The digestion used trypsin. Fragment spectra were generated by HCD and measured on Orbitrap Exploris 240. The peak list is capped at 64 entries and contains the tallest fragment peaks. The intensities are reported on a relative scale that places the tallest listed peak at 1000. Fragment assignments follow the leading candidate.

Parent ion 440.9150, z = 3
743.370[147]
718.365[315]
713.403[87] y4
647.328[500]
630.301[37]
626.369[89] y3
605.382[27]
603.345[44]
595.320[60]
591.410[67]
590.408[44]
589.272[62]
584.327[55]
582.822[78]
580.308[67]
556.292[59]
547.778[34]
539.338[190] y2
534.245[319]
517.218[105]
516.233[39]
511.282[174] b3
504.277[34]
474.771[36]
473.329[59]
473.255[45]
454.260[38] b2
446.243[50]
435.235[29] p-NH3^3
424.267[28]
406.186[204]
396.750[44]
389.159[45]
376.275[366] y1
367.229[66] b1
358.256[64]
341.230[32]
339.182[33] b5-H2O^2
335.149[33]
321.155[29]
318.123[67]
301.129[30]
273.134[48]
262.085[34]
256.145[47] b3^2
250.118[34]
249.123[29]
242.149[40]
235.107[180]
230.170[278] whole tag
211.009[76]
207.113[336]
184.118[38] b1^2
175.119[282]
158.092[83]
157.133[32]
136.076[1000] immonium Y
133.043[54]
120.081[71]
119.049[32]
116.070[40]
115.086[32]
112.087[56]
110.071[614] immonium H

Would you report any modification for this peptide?
Reportable modification: yes; a TMT 6/10/11-plex tag on the N-terminus and a TMT 6/10/11-plex tag on K8.

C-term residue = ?
K = lysine.

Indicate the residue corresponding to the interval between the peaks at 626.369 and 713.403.
That is a gap of 87.034, so it matches serine (S) (residue mass 87.032).

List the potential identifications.
[TMT6plex]-HSGPSSYK[TMT6plex] (high, 99%)

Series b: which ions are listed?
b1, b2 and b3.

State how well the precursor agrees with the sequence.
Error -0.6 ppm vs. calculated m/z 440.9153.